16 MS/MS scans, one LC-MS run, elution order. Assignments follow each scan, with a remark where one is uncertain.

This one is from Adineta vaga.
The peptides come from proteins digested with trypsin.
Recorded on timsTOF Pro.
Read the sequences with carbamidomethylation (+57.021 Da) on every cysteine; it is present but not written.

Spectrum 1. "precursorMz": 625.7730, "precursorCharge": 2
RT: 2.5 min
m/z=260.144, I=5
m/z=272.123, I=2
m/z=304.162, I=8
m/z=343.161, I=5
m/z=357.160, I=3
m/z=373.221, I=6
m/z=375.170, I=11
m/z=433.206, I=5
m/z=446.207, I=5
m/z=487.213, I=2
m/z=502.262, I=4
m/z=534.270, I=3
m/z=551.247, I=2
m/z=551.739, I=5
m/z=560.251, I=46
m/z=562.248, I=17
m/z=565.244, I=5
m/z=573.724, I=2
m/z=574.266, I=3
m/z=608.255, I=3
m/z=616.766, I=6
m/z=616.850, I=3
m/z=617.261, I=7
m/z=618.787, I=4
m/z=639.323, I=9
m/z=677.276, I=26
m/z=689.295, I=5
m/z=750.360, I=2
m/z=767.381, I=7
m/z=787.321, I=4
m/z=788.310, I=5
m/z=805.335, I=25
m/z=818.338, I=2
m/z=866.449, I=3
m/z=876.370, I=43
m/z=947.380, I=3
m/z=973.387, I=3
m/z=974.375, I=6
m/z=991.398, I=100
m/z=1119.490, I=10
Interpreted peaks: nothing assigned
Best hit: no reliable match

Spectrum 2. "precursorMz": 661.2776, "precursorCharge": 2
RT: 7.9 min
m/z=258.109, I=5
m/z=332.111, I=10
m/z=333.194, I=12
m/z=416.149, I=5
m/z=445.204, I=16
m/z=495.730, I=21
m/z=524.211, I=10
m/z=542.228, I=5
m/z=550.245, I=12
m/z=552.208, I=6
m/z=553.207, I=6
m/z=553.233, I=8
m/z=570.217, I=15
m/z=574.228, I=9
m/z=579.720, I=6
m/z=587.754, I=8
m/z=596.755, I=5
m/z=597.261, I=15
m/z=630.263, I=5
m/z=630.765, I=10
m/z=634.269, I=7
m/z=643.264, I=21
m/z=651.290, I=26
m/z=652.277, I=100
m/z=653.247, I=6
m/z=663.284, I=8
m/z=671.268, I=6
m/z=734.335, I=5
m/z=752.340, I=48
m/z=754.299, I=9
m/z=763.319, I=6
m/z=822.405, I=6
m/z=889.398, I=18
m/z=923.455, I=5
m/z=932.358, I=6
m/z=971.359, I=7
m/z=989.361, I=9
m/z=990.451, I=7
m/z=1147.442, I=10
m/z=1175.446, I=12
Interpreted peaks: nothing assigned
Best hit: no peptide assigned

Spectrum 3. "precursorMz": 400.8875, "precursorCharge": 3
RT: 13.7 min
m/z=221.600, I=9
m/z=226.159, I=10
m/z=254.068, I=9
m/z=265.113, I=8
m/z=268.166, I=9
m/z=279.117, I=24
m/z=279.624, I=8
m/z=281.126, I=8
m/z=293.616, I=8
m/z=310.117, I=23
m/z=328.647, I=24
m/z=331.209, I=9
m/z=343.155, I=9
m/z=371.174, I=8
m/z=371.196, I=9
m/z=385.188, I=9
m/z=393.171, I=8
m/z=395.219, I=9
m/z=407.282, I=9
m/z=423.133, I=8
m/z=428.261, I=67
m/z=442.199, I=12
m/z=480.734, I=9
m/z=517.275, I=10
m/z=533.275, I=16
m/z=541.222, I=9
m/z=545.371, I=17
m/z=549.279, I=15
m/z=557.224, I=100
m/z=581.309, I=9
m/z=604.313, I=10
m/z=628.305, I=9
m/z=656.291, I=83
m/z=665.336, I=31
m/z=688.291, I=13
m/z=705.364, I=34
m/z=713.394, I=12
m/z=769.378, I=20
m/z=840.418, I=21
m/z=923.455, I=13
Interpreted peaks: nothing assigned
Best hit: not identified

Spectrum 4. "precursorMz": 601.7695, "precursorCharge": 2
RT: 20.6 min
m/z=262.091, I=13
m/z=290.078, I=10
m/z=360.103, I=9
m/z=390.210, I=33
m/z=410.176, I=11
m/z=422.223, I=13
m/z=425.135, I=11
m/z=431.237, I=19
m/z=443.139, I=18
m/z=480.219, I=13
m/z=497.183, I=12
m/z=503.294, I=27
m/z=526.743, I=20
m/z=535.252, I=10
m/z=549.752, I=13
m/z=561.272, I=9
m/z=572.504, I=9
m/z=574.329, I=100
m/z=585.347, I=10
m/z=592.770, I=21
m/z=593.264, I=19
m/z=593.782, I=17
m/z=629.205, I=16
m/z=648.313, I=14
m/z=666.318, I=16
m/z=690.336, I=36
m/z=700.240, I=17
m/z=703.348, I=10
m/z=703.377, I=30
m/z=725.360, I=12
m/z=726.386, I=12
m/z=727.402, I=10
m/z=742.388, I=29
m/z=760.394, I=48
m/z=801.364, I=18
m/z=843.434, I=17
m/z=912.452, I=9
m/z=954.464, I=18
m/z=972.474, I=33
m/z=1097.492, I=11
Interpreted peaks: 390.210: y3, 503.294: y4, 574.329: y5, 703.377: y6, 760.394: y7, 843.434: y8, 422.223: y8^2+, 972.474: y9, 360.103: b3, 443.139: b4, 629.205: b6, 700.240: b7, 742.388: y7-H2O, 954.464: y9-H2O, 535.252: y10-H2O^2+, 425.135: b4-H2O, 592.770: precursor-H2O^2+
Best hit: DDET(-h2o)GEALSQR (0.90)
Mods: dehydration on T4
Precursor error: +2.8 ppm
Order not shown by the fragments: S9-R11

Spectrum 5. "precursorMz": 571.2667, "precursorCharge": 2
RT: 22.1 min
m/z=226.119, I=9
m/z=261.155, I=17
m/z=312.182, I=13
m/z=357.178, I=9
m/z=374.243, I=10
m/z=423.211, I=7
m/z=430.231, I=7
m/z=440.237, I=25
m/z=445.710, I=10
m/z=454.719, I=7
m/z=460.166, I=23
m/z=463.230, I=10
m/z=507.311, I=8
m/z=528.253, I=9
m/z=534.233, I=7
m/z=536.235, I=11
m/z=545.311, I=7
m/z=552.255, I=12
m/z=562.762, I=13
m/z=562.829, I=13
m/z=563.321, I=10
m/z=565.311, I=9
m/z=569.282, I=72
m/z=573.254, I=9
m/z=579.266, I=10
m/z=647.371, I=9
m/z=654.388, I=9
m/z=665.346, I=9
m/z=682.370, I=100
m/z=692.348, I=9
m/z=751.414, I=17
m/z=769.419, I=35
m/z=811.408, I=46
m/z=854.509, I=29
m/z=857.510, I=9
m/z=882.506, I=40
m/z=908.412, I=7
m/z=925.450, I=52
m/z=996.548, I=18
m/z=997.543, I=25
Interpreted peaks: 312.182: y2, 440.237: y3, 569.282: y4, 682.370: y5, 811.408: y6, 925.450: y7, 463.230: y7^2+, 460.166: b4, 573.254: b5, 423.211: y3-NH3, 552.255: y4-NH3, 665.346: y5-NH3, 908.412: y7-NH3, 454.719: y7-NH3^2+, 562.762: precursor-NH3^2+, 357.178: internal-NEL
Best hit: SENELEQHR (0.99)
Mods: none
Precursor error: +2.5 ppm
Order not shown by the fragments: S1-E2, H8-R9

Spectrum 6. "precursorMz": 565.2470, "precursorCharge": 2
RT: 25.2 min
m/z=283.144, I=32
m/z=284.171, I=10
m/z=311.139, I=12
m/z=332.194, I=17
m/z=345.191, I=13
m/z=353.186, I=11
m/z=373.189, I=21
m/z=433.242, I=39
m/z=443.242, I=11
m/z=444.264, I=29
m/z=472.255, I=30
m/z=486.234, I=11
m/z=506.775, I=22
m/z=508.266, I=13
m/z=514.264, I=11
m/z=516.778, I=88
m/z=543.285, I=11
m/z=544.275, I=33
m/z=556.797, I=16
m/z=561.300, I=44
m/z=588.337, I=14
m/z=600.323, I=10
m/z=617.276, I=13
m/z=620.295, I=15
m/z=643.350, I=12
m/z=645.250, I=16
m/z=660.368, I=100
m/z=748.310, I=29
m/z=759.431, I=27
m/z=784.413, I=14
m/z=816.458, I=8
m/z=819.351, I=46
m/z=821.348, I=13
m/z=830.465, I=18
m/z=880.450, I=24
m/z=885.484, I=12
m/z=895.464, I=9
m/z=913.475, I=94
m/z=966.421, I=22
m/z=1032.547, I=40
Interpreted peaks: 284.171: y2, 486.234: y4, 617.276: y5, 748.310: y6, 819.351: y7, 966.421: y8, 311.139: b2, 283.144: a2
Best hit: YFAMMDSHK (0.99)
Mods: none
Precursor error: +5.5 ppm
Order not shown by the fragments: D6-S7, H8-K9

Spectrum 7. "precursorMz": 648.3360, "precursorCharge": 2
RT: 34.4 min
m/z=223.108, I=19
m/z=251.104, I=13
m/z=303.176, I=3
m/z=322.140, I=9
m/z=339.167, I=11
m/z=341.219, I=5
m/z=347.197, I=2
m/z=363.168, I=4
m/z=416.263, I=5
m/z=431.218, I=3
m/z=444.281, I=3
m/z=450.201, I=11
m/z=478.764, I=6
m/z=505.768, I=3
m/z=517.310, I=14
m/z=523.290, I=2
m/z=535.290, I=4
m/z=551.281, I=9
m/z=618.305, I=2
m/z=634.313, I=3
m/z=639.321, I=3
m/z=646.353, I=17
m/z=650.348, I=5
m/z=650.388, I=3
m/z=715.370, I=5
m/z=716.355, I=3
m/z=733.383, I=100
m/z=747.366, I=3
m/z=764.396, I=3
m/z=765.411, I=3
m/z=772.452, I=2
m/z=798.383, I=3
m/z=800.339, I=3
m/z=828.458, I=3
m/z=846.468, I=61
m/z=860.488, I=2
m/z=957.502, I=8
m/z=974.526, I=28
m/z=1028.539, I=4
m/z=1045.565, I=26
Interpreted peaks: nothing assigned
Best hit: no peptide assigned

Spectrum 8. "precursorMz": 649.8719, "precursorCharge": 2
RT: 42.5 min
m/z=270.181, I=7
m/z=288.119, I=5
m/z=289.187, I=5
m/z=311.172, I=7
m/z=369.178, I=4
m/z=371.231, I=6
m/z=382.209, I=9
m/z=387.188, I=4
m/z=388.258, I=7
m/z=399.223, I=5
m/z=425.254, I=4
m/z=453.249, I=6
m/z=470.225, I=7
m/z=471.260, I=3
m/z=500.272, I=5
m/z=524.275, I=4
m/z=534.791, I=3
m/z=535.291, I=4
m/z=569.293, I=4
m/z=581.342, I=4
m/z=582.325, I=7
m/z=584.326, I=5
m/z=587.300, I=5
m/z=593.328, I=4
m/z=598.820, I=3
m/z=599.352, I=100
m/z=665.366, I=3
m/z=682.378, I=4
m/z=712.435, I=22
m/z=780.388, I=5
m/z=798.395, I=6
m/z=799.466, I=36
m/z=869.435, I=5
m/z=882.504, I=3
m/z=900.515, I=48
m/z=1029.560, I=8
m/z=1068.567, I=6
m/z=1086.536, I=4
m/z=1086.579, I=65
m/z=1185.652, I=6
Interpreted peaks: 599.352: y5, 712.435: y6, 1185.652: y11, 593.328: y11^2+, 387.188: b4, 500.272: b5, 587.300: b6, 581.342: y5-H2O, 582.325: y5-NH3, 584.326: y11-H2O^2+, 369.178: b4-H2O, 569.293: b6-H2O, 682.378: b7-H2O
Best hit: LGTDLSIVIDPR (0.75) or anything else (0.25)

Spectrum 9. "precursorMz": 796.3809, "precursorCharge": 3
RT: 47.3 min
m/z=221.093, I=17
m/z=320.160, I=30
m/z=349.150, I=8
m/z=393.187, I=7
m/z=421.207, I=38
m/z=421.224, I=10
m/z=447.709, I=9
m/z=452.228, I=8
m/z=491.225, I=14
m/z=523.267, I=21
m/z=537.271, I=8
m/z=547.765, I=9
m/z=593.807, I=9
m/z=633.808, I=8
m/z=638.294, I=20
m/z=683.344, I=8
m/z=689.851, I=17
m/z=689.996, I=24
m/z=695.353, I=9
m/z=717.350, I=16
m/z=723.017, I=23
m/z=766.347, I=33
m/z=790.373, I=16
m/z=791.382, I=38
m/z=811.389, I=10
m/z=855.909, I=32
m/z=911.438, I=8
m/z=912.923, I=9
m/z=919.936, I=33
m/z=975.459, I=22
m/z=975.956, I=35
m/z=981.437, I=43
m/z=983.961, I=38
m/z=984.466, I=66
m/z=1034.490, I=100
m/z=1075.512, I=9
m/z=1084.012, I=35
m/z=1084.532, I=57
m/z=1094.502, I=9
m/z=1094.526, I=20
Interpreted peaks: 452.228: y3, 523.267: y4, 638.294: y5, 766.347: y6, 447.709: y7^2+, 981.437: y8, 491.225: y8^2+, 1094.526: y9, 547.765: y9^2+, 919.936: y15^2+, 983.961: y16^2+, 1034.490: y17^2+, 689.996: y17^3+, 1084.012: y18^2+, 723.017: y18^3+, 221.093: b2, 320.160: b3, 421.207: b4, 975.459: y16-NH3^2+, 1075.512: y18-NH3^2+, 984.466: b9-NH3, 790.373: precursor-H2O^3+, 349.150: internal-AYN, 975.956: y16-NH3^2+ isotope
Best hit: GYVTQD(-h2o)ELIEYISQQDAYNR (0.35) or GYVTQDE(-h2o)LIEYISQQDAYNR (0.30) or GYVTQDELIE(-h2o)YISQQDAYNR (0.20) or anything else (0.15)

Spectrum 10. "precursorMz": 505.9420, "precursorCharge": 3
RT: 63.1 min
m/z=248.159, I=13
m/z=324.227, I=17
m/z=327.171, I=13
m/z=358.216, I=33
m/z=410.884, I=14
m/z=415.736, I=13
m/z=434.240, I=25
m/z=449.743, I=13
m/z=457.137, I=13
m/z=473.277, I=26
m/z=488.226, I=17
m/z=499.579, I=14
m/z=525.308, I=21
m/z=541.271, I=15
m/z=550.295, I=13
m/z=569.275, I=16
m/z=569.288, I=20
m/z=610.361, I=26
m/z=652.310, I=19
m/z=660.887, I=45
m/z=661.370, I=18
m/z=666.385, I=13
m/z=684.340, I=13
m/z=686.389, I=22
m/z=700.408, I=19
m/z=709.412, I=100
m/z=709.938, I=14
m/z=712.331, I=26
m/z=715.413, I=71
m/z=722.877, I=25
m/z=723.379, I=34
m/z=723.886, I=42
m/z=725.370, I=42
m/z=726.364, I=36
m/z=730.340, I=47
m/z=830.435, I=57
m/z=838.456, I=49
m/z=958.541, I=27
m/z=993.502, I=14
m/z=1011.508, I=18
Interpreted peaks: 248.159: y2, 434.240: y3, 715.413: y6, 358.216: y6^2+, 830.435: y7, 958.541: y8, 686.389: b6, 449.743: b8^2+
Best hit: VS(-h2o)ELFKDPIAWTK (0.50) or VSE(-h2o)LFKDPIAWTK (0.35) or anything else (0.15)

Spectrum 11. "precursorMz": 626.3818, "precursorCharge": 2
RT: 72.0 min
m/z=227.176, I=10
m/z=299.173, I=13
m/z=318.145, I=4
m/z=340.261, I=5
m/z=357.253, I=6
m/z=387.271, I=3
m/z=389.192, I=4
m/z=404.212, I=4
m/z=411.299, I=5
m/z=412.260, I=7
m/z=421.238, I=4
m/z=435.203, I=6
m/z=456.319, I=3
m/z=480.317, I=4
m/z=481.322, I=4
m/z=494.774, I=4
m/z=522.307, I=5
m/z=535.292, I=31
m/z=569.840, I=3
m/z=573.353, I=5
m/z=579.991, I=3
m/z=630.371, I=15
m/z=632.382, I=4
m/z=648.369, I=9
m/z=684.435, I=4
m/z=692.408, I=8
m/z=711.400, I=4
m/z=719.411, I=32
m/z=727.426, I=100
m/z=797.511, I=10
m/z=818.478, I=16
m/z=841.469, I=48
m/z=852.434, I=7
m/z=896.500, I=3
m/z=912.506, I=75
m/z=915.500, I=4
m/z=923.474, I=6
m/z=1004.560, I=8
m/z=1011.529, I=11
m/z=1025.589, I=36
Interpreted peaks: 387.271: y3, 573.353: y4, 630.371: y5, 727.426: y6, 841.469: y7, 421.238: y7^2+, 912.506: y8, 1025.589: y9, 569.840: y10^2+, 227.176: b2, 340.261: b3, 411.299: b4, 299.173: internal-IAN
Best hit: LLIANPGWVVR(me) (0.85) or anything else (0.15)
Mods: methylation on R11
Precursor error: -0.7 ppm
Order not shown by the fragments: V9-R11

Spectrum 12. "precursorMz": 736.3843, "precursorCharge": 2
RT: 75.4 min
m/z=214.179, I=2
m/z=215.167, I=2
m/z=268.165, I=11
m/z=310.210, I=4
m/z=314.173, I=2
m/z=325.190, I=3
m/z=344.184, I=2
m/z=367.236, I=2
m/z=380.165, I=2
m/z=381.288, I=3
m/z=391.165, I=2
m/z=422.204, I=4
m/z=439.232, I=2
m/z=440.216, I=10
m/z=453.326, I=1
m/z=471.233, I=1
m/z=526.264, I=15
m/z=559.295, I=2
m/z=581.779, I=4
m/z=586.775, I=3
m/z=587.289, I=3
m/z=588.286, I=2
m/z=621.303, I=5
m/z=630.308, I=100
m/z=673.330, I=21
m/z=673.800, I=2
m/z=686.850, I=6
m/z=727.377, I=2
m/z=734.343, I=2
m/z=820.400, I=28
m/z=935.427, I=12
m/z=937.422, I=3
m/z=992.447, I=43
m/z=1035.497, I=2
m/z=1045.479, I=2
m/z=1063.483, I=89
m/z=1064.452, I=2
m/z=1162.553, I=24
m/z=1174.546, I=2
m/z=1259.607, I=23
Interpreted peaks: nothing assigned
Best hit: not identified

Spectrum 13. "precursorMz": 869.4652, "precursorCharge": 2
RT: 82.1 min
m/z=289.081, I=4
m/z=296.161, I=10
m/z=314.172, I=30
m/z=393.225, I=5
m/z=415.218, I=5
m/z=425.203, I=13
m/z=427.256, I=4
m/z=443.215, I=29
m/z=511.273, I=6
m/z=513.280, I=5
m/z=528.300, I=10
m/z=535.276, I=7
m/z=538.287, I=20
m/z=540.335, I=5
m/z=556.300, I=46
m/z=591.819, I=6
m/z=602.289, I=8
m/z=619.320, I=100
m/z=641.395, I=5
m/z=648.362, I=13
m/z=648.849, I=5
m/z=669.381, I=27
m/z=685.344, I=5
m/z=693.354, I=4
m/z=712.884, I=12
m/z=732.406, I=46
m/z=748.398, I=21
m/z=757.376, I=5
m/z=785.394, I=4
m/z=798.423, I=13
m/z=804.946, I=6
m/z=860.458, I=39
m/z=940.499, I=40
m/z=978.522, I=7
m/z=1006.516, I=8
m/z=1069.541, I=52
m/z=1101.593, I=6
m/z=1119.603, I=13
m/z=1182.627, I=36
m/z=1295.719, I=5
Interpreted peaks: nothing assigned
Best hit: none found

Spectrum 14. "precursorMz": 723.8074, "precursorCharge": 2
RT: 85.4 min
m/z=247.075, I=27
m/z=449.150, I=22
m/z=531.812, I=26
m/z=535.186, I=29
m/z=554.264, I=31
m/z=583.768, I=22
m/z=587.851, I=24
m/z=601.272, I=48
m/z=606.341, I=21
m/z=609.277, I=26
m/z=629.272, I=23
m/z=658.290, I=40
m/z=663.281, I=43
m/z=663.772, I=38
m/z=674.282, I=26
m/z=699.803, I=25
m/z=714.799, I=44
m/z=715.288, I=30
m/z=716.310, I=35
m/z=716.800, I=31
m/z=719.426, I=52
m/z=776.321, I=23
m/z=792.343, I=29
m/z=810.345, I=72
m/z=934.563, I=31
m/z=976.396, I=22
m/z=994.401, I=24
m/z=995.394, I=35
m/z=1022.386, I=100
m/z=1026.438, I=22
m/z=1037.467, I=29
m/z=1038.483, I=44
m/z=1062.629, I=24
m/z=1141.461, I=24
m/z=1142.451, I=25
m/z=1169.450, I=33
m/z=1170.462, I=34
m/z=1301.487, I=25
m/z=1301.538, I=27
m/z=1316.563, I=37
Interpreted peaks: 663.281: y5, 810.345: y6, 1037.467: y8, 658.290: y10^2+, 247.075: b2, 1022.386: b8, 1169.450: b9, 792.343: y6-H2O, 1141.461: a9, 714.799: precursor-H2O^2+, 715.288: precursor-NH3^2+, 1170.462: b9 isotope
Best hit: MDYNLFSEFMK + a sodium ion in place of a proton (+21.982 Da) (site open) (0.90)

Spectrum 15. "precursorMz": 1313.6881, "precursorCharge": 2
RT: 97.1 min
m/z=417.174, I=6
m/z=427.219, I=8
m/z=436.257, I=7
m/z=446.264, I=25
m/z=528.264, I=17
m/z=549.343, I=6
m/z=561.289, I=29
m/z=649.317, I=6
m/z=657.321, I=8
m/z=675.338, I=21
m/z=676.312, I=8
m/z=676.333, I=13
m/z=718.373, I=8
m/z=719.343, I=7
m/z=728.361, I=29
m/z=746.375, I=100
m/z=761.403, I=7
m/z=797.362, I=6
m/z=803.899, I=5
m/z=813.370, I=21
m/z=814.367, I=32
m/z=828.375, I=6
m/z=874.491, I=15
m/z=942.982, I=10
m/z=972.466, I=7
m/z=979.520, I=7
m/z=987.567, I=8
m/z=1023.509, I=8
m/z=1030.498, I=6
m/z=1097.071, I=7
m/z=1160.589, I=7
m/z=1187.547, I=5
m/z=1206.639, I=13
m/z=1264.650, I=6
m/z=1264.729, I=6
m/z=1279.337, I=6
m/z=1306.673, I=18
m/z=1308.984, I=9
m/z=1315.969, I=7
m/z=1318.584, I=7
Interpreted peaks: 436.257: y4, 549.343: y5, 1206.639: y22^2+, 676.312: b6, 813.370: b7, 1023.509: b9
Best hit: VDAFGWHPIIVN(deam)GQDVSQLLAAFK (0.55) or VDAFGWHPIIVNGQ(deam)DVSQLLAAFK (0.15) or VDAFGWHPIIVNGQDVSQ(deam)LLAAFK (0.10) or anything else (0.20)

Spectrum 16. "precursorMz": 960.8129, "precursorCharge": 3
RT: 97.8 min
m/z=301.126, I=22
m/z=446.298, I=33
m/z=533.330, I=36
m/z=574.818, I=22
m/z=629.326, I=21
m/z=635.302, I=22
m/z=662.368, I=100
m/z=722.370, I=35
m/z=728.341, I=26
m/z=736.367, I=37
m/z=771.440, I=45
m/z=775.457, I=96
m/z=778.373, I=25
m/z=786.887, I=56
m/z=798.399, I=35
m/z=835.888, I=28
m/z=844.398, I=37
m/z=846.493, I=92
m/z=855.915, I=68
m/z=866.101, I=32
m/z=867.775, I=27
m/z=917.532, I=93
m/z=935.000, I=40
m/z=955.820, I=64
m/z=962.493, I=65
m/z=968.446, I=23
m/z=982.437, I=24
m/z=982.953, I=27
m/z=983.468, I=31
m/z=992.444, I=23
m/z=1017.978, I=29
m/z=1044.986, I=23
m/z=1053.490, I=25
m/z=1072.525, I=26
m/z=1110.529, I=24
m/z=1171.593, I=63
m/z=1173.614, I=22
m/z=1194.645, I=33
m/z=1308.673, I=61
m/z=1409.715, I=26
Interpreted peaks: 446.298: y4, 533.330: y5, 662.368: y6, 775.457: y7, 846.493: y8, 917.532: y9, 1308.673: y12, 1409.715: y13, 798.399: y14^2+, 1072.525: b10, 1171.593: b11, 736.367: b13^2+, 786.887: b14^2+, 844.398: b15^2+, 1017.978: b18^2+, 1053.490: b19^2+, 778.373: b14-NH3^2+, 835.888: b15-NH3^2+, 1044.986: b19-NH3^2+
Best hit: KTLDTNNDGLVNWTDFEAAIESIVSK (0.90)
Mods: none
Precursor error: -0.7 ppm
Order not shown by the fragments: K1-L10, F16-E17, I23-K26